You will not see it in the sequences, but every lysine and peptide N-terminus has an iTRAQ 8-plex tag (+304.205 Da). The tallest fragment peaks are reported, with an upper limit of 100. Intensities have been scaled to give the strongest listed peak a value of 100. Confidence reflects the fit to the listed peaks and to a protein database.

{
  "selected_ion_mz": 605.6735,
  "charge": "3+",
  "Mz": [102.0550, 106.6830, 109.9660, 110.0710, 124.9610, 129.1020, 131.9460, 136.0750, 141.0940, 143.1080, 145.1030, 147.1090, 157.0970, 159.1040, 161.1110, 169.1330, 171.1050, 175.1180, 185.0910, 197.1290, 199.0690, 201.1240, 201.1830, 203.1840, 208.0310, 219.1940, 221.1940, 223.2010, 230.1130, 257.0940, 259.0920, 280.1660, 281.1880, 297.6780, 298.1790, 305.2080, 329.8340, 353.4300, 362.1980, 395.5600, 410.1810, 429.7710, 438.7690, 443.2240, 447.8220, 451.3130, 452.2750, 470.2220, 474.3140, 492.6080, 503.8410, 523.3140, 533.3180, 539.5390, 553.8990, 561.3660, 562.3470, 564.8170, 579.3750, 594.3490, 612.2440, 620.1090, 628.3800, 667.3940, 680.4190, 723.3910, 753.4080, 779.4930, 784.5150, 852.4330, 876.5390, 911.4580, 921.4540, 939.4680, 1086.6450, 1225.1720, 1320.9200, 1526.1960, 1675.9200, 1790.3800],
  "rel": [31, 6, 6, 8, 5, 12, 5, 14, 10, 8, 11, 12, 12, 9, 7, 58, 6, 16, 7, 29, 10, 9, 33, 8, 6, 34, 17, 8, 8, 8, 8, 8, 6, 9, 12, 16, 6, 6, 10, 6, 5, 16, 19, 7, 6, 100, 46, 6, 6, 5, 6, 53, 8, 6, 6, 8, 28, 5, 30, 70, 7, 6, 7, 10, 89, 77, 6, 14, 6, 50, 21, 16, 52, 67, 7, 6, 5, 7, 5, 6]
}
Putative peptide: FAAEESPVTQK
Estimated confidence: 0.99
Mods: only the fixed ones
Molecular formula: C67[13C]14H131N19[15N]2O25
Calculated monoisotopic mass: 1814.0035 Da
Intensity explained: 58%
Source protein: Uncharacterized protein (PTTT1_LOCUS50242, A0A8J9SHP5)
Protein's organism: Phaeodactylum tricornutum
Residues the ladder does not order: none
Labelled peaks:
451.3130 y1
579.3750 y2
680.4190 y3
779.4930 y4
876.5390 y5
438.7690 y5++
452.2750 b1
523.3140 b2
594.3490 b3
723.3910 b4
852.4330 b5
939.4680 b6
562.3470 y2-NH3
429.7710 y5-H2O++
921.4540 b6-H2O
157.0970 int. SP-CO
185.0910 int. SP
230.1130 int. TQ
259.0920 int. EE
102.0550 imm. E
305.2080 whole tag

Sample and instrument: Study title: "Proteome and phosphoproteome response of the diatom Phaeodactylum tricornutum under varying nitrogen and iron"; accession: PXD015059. Taxonomy: Phaeodactylum tricornutum. Sample details: material: cells. The digesting enzyme was trypsin. The mass spectrometer was LTQ Orbitrap Velos.